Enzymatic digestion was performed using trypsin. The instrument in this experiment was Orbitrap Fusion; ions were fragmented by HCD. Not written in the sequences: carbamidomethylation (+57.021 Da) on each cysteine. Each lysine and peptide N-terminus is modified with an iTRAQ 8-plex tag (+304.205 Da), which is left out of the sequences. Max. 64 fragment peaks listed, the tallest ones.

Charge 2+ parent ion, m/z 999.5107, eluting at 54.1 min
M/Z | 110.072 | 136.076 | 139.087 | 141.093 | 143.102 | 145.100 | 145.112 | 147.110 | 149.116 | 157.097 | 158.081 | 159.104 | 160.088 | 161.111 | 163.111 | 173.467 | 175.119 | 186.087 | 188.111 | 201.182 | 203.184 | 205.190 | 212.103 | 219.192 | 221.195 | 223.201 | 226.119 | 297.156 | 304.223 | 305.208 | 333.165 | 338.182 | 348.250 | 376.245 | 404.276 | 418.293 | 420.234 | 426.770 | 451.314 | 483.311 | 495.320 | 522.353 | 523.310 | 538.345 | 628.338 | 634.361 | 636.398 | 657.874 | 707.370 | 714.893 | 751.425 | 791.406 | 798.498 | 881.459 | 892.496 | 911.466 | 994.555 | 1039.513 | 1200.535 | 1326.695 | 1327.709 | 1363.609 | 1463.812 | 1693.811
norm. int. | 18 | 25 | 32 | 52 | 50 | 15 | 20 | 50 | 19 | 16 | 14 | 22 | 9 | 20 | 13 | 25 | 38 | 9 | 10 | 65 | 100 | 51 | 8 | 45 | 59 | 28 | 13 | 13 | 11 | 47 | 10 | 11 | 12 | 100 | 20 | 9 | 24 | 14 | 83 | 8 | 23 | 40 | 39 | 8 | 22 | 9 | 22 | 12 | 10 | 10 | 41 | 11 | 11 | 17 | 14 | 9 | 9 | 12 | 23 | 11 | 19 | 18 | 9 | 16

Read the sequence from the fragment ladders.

Precursor (2+) at m/z 999.5107: neutral mass 1997.007 Da.

Take water plus a proton (19.018) as the start and read the y series from the C-terminus:
y1 451.314: +432.296 = K(+304.21)
y2 522.353: +71.039 = A
y4 798.498: +276.145 = a gap that could be L/I + Y
End of the y ladder to MH+: 1199.52 = an unread stretch

Beginning at a proton (1.007), read the b ions from the N-terminus:
b1 376.245: +375.238 = A with the terminal +304.21
b2 523.310: +147.065 = F
b3 636.398: +113.088 = L/I
b4 751.425: +115.027 = D
b5 911.466: +160.041 = C(+57.02)
b7 1200.535: +289.069 = a gap that could be C(+57.02) + E
b8 1363.609: +163.074 = Y
The last b ion falls 616.39 short of MH+ minus water, which corresponds to an unread stretch

Given the precursor mass, the b ion at 1363.609 and the y ion at 522.353 break bonds that are 113.06 apart: L/I

So far the sequence reads AFLDC(289.069 Da)YLAK, with masses in place of the unread parts. L = Leu or Ile.

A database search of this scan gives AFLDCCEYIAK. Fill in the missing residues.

- C[Carbamidomethyl]E: calculated 289.073, observed 289.069
Whole peptide: calculated 1997.021 Da, measured 1997.007.

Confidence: 99%
Fragment ions:
| m/z | ion |
|---|---|
| 376.245 | b1 |
| 451.314 | y1 |
| 751.425 | b4 |
| 522.353 | y2 |
| 523.310 | b2 |
| 136.076 | immonium Y |
| 495.320 | a2 |
| 1200.535 | b7 |
| 636.398 | b3 |
| 1363.609 | b8 |
| 348.250 | a1 |
| 798.498 | y4 |
| 911.466 | b5 |